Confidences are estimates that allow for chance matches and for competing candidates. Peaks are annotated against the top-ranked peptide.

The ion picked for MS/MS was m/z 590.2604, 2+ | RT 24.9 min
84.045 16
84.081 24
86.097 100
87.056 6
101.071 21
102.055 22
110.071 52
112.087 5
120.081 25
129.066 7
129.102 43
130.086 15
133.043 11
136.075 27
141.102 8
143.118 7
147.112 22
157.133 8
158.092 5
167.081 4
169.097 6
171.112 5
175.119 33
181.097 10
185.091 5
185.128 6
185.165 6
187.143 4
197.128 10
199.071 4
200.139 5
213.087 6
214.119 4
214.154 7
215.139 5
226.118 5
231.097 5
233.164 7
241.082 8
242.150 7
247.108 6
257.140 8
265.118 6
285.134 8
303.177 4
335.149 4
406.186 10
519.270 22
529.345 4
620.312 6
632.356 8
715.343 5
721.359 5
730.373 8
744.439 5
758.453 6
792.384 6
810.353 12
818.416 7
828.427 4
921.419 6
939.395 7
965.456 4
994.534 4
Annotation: 84.045: immonium E-H2O, 86.097: immonium L/I, 102.055: a1, 112.087: immonium R-NH3, 133.043: immonium C(cam), 158.092: y1-NH3, 175.119: y1, 231.097: a2, 241.082: b2-H2O, 335.149: y2, 406.186: y3, 519.270: y4, 632.356: y5, 792.384: y6, 921.419: y7
ID: EEEC(cam)ILAC(cam)R
Reliability: almost certain
Modified residues: carbamidomethylation on C4 and carbamidomethylation on C8; Calculated monoisotopic mass: 1178.5060 Da; Mass error: +0.2 ppm; Share of listed intensity explained: 35%; Backbone bonds with an ion: 7 of 8; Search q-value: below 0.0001; Source protein: Kunitz-type protease inhibitor 1 (SPINT1, O43278); Position in protein: 293-301; Taxon: Homo sapiens; Observed mass: 1178.506 Da

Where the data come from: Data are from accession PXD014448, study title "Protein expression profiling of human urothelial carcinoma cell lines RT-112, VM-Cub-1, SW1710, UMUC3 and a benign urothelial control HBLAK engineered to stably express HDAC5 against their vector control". Origin (species): Homo sapiens. Sample details: strain: RT-112; material: cultured cells; genotype: HDAC5 overexpression (lentiviral); health: urothelial carcinoma; medium: DMEM GlutaMAX with 10% fetal calf serum. Peptides were generated by digestion with trypsin. Fragment spectra were generated by HCD and measured on Q Exactive.